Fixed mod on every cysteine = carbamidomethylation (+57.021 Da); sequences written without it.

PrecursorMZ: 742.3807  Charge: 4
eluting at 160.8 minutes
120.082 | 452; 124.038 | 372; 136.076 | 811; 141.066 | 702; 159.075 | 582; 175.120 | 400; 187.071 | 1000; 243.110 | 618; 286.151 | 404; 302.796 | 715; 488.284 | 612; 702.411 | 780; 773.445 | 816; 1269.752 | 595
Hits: {"GEVNQVSVYDDFAHHPTAILATLEALR": "60%"}
Measured neutral mass: 2965.494 Da
Fragment ions:
- 120.082: imm F
- 136.076: imm Y
- 159.075: a2
- 175.120: y1
- 187.071: b2
- 243.110: internal NQ
- 488.284: y4
- 702.411: y6
- 773.445: y7

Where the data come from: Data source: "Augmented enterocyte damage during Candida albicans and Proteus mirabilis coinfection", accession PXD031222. Organisms in this study: Candida albicans and Proteus mirabilis HI4320. Recorded for this sample: strain: HI4320; medium: KBM cell culture medium; treatment: none (unconditioned medium); time: 5 h. enzyme=trypsin. Data were collected on Q Exactive HF.